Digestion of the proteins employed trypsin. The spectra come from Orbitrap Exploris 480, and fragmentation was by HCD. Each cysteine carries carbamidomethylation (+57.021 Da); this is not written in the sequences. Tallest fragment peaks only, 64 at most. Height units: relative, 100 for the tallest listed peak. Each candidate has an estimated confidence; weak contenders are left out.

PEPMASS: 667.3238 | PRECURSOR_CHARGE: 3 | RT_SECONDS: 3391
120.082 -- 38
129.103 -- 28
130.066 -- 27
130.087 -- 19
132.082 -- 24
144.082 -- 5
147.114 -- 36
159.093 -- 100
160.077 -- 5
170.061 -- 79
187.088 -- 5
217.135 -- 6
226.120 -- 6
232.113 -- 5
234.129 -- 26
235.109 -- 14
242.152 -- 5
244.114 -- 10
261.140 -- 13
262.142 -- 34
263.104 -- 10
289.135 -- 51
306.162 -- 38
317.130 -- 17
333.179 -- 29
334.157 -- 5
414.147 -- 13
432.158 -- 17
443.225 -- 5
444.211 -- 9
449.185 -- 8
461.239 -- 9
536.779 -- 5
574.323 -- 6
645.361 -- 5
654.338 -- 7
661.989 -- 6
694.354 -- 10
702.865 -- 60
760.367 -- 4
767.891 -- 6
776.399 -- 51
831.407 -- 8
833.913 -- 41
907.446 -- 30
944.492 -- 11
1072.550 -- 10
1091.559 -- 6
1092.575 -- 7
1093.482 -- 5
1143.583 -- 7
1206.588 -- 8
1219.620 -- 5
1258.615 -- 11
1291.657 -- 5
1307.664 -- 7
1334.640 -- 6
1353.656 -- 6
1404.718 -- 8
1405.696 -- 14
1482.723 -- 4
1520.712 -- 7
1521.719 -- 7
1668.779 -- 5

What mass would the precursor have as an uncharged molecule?
A neutral mass of 1998.950 Da follows from (m/z − 1.00728) × 3.

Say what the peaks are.
147.11  y1 +K
262.14  y2 +D
333.18  y3 +A
461.24  y4 +Q
574.32  y5 +L
645.36  y6 +A
1307.66  y11
654.34  y11^2+
1404.72  y12 +P
702.87  y12^2+
776.40  y13^2+ +F
833.91  y14^2+ +D
907.45  y15^2+ +F
334.16  b2 +WF
449.19  b3 +D
129.10  y1-18
130.09  y1-17
443.23  y4-18
444.21  y4-17
694.35  y12-17^2+
767.89  y13-17^2+
1521.72  b12-18
306.16  a2
235.11  internal FD-28
242.15  internal LQ
263.10  internal FD
760.37  internal PFTREE
120.08  imm(F)
159.09  imm(W)

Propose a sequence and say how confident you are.
WFDFPFTREEALQADK, high, 99%

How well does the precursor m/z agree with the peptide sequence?
The calculated m/z equals 667.3231; accordingly, the error equals +1.0 ppm.

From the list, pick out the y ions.
y1, y2, y3, y4, y5, y6, y11, y12, y13, y14 and y15.

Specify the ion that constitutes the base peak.
m/z 159.093 is labelled imm(W), which refers to the immonium ion of tryptophan.

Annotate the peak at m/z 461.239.
m/z 461.239 is due to y4, that is, the last 4 residues (QADK), charge 1+.